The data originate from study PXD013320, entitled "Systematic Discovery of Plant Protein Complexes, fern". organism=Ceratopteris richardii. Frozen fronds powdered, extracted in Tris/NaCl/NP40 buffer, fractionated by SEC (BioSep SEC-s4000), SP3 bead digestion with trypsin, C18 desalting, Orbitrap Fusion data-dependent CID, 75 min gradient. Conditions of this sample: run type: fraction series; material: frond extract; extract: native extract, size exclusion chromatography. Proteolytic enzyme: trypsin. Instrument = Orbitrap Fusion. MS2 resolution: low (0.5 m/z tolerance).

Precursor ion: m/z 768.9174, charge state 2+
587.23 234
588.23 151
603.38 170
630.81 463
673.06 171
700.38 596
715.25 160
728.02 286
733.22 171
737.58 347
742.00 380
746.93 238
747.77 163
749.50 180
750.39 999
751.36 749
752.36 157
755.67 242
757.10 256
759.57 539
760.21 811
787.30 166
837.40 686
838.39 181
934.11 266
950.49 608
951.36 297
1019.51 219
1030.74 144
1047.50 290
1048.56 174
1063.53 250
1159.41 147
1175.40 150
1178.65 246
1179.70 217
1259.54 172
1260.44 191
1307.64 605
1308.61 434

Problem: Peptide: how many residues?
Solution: Number of residues: 13.

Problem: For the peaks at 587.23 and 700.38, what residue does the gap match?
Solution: The distance between the peaks is 113.15, which fits the residue mass of leucine or isoleucine (L/I), 113.08.

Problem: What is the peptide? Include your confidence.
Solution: TKEDLISFIQTNK, very high

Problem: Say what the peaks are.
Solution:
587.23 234 b5
588.23 151 ?
603.38 170 y5
630.81 463 ?
673.06 171 ?
700.38 596 b6
715.25 160 ?
728.02 286 ?
733.22 171 ?
737.58 347 ?
742.00 380 ?
746.93 238 ?
747.77 163 ?
749.50 180 ?
750.39 999 y6
751.36 749 ?
752.36 157 ?
755.67 242 ?
757.10 256 ?
759.57 539 ?
760.21 811 p-H2O^2+
787.30 166 b7
837.40 686 y7
838.39 181 y7 13C
934.11 266 ?
950.49 608 y8
951.36 297 y8 13C
1019.51 219 a9
1030.74 144 ?
1047.50 290 b9
1048.56 174 b9 13C
1063.53 250 y9
1159.41 147 ?
1175.40 150 ?
1178.65 246 y10
1179.70 217 y10 13C
1259.54 172 b11-NH3
1260.44 191 ?
1307.64 605 y11
1308.61 434 y11 13C